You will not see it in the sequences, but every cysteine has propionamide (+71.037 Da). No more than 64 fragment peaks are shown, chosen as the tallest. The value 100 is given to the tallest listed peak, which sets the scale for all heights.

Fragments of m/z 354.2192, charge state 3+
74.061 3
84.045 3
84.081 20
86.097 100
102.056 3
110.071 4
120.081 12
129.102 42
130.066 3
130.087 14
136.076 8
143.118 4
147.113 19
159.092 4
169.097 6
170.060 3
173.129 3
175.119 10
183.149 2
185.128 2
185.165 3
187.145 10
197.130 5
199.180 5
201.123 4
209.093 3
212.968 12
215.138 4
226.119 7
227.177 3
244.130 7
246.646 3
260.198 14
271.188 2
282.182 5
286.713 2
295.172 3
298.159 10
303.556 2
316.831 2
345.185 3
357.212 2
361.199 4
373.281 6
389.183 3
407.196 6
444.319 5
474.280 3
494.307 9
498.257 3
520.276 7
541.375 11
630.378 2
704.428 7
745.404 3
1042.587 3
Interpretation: LDKYPALLK
Est. probability: 0.99
PTMs: none
Monoisotopic mass: 1059.6328 Da
Precursor error: +2.8 ppm
Explained intensity: 69%
Backbone bonds with an ion: 7 of 8
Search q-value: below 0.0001
Source protein: Rho guanine nucleotide exchange factor 7 (ARHGEF7, F1MBM9)
Protein positions: 389-397
Protein's organism: Bos taurus
Residues the ladder does not order: D2-K3
Peak assignments:
ion	m/z
y1++	74.061
imm K-NH3	84.081
imm L/I	86.097
y1-H2O	129.102
y1-NH3	130.087
imm Y	136.076
y1	147.113
int PA	169.097
int AL	185.128
y3++	187.145
int LL-CO	199.180
a2	201.123
int LL	227.177
int DK	244.130
y2	260.198
y5++	271.188
int PAL	282.182
b3	357.212
y3	373.281
int DKY	407.196
y4	444.319
y8++	474.280
b4	520.276
y5	541.375
y6	704.428

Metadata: The sample was taken from Bos taurus. The peptides result from digestion with trypsin. Mass spectrometer: Q Exactive HF.